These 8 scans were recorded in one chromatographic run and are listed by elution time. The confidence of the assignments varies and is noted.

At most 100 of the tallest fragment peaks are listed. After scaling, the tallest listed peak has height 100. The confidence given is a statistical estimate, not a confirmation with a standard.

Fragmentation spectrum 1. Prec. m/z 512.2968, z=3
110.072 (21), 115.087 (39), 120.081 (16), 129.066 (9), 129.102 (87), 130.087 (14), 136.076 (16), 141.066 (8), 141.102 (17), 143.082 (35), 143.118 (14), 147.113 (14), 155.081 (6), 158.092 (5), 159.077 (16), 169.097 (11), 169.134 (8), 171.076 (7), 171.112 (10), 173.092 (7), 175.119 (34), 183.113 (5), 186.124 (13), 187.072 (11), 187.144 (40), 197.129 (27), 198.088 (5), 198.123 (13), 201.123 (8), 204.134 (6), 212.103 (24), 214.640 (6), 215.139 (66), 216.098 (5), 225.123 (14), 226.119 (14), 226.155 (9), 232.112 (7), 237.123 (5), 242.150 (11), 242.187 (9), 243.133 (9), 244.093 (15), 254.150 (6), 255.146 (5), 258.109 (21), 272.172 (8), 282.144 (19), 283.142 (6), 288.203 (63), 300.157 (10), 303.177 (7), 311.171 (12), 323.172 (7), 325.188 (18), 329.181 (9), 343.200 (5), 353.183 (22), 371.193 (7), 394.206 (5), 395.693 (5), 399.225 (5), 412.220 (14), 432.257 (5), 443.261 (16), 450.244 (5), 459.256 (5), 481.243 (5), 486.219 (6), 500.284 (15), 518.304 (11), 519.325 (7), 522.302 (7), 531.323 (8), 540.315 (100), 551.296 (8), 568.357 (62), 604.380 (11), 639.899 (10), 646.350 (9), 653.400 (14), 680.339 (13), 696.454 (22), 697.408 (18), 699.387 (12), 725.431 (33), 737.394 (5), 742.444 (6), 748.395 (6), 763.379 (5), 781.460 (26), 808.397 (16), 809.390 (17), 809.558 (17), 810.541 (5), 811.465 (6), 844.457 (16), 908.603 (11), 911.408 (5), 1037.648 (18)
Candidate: unassigned

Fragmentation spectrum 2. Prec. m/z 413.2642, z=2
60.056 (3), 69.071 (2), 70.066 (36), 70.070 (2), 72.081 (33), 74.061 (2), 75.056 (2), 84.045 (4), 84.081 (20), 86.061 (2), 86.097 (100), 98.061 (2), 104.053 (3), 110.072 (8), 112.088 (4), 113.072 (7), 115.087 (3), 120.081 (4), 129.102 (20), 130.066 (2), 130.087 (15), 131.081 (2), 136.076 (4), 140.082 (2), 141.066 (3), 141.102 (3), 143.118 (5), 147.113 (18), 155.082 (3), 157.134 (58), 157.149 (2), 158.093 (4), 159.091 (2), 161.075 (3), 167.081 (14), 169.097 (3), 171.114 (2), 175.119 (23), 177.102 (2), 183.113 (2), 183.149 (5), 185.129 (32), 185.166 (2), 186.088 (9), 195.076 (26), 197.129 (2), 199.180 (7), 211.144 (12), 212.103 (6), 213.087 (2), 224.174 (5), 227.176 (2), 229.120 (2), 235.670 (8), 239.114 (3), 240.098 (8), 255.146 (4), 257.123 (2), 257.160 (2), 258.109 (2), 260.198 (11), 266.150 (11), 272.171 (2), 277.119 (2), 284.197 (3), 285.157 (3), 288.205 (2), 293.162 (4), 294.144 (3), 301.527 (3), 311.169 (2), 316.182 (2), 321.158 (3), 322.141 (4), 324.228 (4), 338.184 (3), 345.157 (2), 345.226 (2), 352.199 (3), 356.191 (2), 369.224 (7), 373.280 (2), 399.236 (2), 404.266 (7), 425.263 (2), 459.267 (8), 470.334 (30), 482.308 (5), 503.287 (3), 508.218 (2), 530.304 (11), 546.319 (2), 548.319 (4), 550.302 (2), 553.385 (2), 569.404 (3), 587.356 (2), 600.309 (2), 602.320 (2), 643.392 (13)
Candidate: (+57.02)-QAVPLIK, 0.80 / other, 0.20
Peak identities: 147.11 is y(1) | 260.20 is y(2) | 373.28 is y(3) | 470.33 is y(4) | 235.67 is y(4)++ | 569.40 is y(5) | 186.09 is b(1) | 257.12 is b(2) | 356.19 is b(3) | 129.10 is y(1)-H2O | 130.09 is y(1)-NH3 | 239.11 is b(2)-H2O | 240.10 is b(2)-NH3 | 338.18 is b(3)-H2O | 548.32 is b(5)-H2O | 158.09 is a(1) | 324.23 is internal PLI | 70.07 is imm(P) | 72.08 is imm(V) | 84.05 is imm(Q-NH3) | 84.08 is imm(K-NH3) | 86.10 is imm(L/I)

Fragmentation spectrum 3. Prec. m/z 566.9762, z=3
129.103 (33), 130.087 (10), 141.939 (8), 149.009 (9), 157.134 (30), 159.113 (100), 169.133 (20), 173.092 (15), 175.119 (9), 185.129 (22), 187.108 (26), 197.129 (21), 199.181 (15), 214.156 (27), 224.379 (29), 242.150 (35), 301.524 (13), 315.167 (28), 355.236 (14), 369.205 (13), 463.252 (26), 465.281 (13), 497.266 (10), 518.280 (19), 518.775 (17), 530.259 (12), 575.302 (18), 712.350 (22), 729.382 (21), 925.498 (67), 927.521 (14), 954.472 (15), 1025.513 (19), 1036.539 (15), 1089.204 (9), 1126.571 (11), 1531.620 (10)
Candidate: LALTTATAELSQQHGR via the M+2 peak, 0.99
Peak identities: 175.12 is y(1) | 369.21 is y(3) | 497.27 is y(4) | 712.35 is y(6) | 954.47 is y(8) | 1025.51 is y(9) | 1126.57 is y(10) | 185.13 is b(2) | 157.13 is a(2)

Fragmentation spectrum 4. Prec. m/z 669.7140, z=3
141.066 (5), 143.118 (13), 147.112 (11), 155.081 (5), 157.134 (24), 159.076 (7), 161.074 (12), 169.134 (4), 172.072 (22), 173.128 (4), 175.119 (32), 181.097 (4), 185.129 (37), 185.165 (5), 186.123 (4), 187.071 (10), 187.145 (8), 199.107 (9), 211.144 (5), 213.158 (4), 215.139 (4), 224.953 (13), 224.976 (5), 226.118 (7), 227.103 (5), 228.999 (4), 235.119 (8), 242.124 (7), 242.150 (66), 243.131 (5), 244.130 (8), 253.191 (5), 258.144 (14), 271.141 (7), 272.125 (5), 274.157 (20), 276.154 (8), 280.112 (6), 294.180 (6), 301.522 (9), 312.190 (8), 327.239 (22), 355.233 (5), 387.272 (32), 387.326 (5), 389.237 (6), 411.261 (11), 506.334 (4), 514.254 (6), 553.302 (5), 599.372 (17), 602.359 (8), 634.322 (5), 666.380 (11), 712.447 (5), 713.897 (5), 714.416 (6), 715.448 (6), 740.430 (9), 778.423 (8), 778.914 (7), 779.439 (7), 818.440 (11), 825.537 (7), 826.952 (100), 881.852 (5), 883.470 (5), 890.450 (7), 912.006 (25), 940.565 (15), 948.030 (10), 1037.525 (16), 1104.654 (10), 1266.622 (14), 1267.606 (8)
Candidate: LAGLPQ(+0.98)AEREQVVLDLVR, 0.70 / LAGLPQAEREQ(+0.98)VVLDLVR, 0.15 / other, 0.15
The doubt is over which residue is modified.
Peak identities, assuming the first: 175.12 is y(1) | 387.27 is y(3) | 713.90 is y(12)++ | 778.42 is y(13)++ | 826.95 is y(14)++ | 912.01 is y(16)++ | 185.13 is b(2) | 242.15 is b(3) | 355.23 is b(4) | 818.44 is y(14)-NH3++ | 157.13 is a(2) | 327.24 is a(4)

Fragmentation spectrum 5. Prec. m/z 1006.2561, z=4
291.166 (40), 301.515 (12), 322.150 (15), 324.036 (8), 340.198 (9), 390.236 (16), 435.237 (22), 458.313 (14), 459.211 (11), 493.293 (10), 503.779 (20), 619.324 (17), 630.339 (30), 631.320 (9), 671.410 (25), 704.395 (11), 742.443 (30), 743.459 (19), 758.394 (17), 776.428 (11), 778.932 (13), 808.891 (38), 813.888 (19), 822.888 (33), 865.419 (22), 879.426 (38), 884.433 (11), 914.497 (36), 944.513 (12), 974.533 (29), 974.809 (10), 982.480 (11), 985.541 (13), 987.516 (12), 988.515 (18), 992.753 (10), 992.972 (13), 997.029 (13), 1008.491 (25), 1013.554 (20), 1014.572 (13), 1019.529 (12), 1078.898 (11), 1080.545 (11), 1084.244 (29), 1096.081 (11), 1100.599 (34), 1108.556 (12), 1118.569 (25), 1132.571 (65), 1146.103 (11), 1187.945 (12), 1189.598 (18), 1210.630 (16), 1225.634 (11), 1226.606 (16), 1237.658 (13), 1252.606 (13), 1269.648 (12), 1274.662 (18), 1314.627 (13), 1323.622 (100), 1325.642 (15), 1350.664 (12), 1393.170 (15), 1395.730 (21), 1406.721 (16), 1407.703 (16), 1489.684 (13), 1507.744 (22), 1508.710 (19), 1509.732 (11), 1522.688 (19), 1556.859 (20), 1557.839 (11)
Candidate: RPEEVFSYVTDPSHLPEWQASAVSAHSVGDAPLAVGSK via the M+1 peak, 0.90
Peak identities: 291.17 is y(3) | 390.24 is y(4) | 671.41 is y(7) | 742.44 is y(8) | 914.50 is y(10) | 1013.55 is y(11) | 1100.60 is y(12) | 1237.66 is y(13) | 619.32 is y(13)++ | 1395.73 is y(15) | 1019.53 is y(21)++ | 1132.57 is y(23)++ | 758.39 is b(6) | 1008.49 is b(8) | 1323.62 is b(11) | 822.89 is b(14)++ | 879.43 is b(15)++ | 1489.68 is b(13)-H2O | 813.89 is b(14)-H2O++ | 322.15 is internal PSH | 435.24 is internal PSHL

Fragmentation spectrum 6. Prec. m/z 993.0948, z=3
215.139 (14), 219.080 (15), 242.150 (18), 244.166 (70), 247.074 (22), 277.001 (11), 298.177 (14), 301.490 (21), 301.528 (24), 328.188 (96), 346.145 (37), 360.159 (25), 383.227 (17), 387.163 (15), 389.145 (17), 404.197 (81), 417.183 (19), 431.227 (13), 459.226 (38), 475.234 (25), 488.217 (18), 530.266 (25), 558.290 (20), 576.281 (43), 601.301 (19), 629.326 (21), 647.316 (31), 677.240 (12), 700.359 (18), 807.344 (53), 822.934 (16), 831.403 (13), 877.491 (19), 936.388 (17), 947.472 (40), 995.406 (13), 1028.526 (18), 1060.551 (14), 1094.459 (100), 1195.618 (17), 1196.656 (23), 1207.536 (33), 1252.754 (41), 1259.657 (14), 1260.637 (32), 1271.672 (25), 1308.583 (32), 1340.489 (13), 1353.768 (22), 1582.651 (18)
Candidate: VLDMVAAMDDEGFGGC(+57.02)TLTGEC(+57.02)ATAC(+57.02)PK via the M+1 peak, 0.99
Peak identities: 244.17 is y(2) | 404.20 is y(3) | 475.23 is y(4) | 576.28 is y(5) | 647.32 is y(6) | 807.34 is y(7) | 936.39 is y(8) | 1094.46 is y(10) | 1207.54 is y(11) | 1308.58 is y(12) | 1582.65 is y(15) | 328.19 is b(3) | 459.23 is b(4) | 558.29 is b(5) | 629.33 is b(6) | 700.36 is b(7) | 831.40 is b(8) | 387.16 is y(3)-NH3 | 215.14 is internal TL | 219.08 is internal DM-CO | 242.15 is internal VAA | 247.07 is internal DM | 346.15 is internal DMV | 360.16 is internal LDM | 389.15 is internal AAMD

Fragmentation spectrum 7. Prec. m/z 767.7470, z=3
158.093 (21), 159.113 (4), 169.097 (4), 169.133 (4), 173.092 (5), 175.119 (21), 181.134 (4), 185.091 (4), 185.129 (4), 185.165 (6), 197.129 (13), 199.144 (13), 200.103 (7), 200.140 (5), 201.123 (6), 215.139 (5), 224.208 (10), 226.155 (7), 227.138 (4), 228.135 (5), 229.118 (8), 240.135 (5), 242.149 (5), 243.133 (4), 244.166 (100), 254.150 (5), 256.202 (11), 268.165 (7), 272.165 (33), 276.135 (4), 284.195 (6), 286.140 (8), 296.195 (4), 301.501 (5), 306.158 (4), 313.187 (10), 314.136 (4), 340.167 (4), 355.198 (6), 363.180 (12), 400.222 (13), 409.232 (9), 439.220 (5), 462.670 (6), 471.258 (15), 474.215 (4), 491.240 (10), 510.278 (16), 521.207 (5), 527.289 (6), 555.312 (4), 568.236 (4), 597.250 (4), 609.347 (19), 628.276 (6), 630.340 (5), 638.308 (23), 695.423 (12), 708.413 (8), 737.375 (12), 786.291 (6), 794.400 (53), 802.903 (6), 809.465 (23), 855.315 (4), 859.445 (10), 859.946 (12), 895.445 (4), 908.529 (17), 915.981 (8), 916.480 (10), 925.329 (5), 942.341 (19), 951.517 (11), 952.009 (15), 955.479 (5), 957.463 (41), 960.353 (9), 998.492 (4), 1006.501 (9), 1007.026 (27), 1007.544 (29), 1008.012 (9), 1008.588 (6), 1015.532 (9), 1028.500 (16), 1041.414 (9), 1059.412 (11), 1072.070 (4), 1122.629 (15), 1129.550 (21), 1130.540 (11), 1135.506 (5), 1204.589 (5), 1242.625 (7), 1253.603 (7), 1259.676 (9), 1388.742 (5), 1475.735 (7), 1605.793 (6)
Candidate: (+57.02)-TLQALLESEHDVVTVVTHPR, 0.85 / other, 0.15
Mass error: +2.9 ppm
Peak identities: 175.12 is y(1) | 409.23 is y(3) | 510.28 is y(4) | 609.35 is y(5) | 708.41 is y(6) | 809.47 is y(7) | 908.53 is y(8) | 1122.63 is y(10) | 1259.68 is y(11) | 630.34 is y(11)++ | 1388.74 is y(12) | 1475.74 is y(13) | 802.90 is y(14)++ | 859.45 is y(15)++ | 915.98 is y(16)++ | 951.52 is y(17)++ | 1072.07 is y(19)++ | 272.17 is b(2) | 400.22 is b(3) | 471.26 is b(4) | 1015.53 is b(18)++ | 158.09 is y(1)-NH3 | 794.40 is y(14)-NH3++ | 254.15 is b(2)-H2O | 1007.03 is b(18)-NH3++ | 244.17 is a(2) | 185.13 is internal AL | 199.14 is internal VV | 200.10 is internal QA | 201.12 is internal VT | 215.14 is internal LE-CO | 242.15 is internal LQ | 243.13 is internal LE | 313.19 is internal LQA | 859.95 is y(15)++ isotope | 916.48 is y(16)++ isotope

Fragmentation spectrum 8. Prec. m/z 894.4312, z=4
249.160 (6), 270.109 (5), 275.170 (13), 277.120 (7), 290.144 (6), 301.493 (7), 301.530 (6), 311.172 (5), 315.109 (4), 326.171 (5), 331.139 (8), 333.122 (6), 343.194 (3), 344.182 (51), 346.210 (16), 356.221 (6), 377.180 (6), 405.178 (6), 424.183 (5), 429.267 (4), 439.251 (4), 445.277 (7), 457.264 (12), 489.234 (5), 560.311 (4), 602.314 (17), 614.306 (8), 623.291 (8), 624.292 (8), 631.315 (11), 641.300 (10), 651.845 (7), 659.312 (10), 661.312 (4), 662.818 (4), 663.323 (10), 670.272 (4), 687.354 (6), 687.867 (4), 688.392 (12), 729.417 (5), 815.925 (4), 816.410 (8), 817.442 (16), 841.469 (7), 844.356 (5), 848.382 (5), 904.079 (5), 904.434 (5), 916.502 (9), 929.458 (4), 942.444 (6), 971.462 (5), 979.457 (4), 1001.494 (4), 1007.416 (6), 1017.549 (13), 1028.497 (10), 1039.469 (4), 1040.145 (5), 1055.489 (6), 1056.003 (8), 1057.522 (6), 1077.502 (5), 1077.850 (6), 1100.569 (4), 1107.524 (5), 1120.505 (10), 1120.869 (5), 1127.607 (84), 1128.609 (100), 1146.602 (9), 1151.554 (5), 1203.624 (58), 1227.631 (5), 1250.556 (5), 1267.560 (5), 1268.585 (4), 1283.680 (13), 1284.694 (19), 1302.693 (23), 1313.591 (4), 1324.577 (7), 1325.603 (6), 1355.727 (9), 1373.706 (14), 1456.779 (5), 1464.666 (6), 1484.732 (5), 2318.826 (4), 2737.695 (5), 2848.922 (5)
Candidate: TLELYEDSRC(+57.02)PVC(+57.02)ATFEQAVGETVEKDVAAGK via the M+2 peak, 0.95
Peak identities: 275.17 is y(3) | 346.21 is y(4) | 445.28 is y(5) | 560.31 is y(6) | 688.39 is y(7) | 817.44 is y(8) | 916.50 is y(9) | 1017.55 is y(10) | 1146.60 is y(11) | 1203.62 is y(12) | 602.31 is y(12)++ | 1302.69 is y(13) | 651.85 is y(13)++ | 1373.71 is y(14) | 687.35 is y(14)++ | 815.93 is y(16)++ | 1055.49 is y(20)++ | 1039.47 is y(28)+++ | 344.18 is b(3) | 457.26 is b(4) | 1107.52 is b(9) | 1267.56 is b(10) | 1128.61 is y(11)-H2O | 1284.69 is y(13)-H2O | 1355.73 is y(14)-H2O | 1484.73 is y(15)-NH3 | 326.17 is b(3)-H2O | 439.25 is b(4)-H2O | 1250.56 is b(10)-NH3 | 429.27 is a(4) | 277.12 is internal FE | 315.11 is internal C(+57.02)AT-H2O | 333.12 is internal C(+57.02)AT | 343.19 is internal KDV | 405.18 is internal FEQ

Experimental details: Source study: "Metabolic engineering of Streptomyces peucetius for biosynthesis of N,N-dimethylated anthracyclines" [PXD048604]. Source species: Streptomyces peucetius subsp. caesius. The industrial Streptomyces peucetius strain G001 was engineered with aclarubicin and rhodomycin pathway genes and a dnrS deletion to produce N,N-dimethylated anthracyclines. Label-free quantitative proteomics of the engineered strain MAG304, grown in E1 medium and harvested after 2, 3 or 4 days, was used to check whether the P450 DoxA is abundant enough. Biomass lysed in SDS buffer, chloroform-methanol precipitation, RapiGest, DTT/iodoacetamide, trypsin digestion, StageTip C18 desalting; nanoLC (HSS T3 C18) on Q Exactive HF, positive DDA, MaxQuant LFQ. Proteins were subjected to digestion with trypsin. Data were collected with HCD fragmentation on Q Exactive HF.